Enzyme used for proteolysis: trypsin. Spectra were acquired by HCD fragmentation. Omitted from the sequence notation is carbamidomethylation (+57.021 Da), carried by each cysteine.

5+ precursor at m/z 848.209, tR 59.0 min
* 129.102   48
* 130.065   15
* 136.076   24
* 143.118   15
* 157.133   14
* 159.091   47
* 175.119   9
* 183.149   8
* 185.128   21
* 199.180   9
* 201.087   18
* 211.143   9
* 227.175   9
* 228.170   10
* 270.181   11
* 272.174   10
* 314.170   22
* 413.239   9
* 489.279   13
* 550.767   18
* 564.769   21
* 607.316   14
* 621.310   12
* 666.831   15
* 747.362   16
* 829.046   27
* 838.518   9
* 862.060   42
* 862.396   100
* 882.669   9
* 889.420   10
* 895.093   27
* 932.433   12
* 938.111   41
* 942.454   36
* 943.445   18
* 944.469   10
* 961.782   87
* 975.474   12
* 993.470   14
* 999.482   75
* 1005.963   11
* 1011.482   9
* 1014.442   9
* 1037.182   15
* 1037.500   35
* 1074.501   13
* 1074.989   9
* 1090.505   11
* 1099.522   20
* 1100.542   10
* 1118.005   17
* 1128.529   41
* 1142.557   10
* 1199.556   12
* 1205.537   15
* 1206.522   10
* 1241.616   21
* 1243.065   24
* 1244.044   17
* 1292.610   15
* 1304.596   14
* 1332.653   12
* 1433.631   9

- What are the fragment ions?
  175.119,y1 +R
489.279,y4 +GKE
747.362,y6 +EE
862.396,y7 +D
975.474,y8 +I
1090.505,y9 +D
1205.537,y10 +D
1304.596,y11 +V
1433.631,y12 +E
1005.963,y17^2
1074.501,y18^2 +H
1118.005,y19^2 +S
1199.556,y20^2 +Y
1243.065,y21^2 +S
829.046,y21^3
1292.610,y22^2 +V
862.060,y22^3
895.093,y23^3 +V
938.111,y24^3 +E
961.782,y25^3 +A
999.482,y26^3 +L
1037.182,y27^3 +I
228.170,b2 +VK
942.454,b9
1128.529,b10 +W
564.769,b10^2
1241.616,b11 +I
621.310,b11^2
211.143,b2-NH3
1100.542,a10
157.133,int LA-CO
185.128,int LA
199.180,int IL-CO
201.087,int AE
227.175,int IL
314.170,int LAE
413.239,int LAEV
136.076,Imm-Y
159.091,Imm-W

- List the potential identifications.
  - VKAVDGDEQWILAEVVSYSHATNKYEVDDIDEEGKER, probability 99%

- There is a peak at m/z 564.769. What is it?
  The ion b10^2 accounts for m/z 564.769: the first 10 residues (VKAVDGDEQW), charge 2+.

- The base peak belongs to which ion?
  At m/z 862.396: y7, corresponding to the last 7 residues (DEEGKER), charge 1+.

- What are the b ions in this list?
  b2, b9, b10 and b11.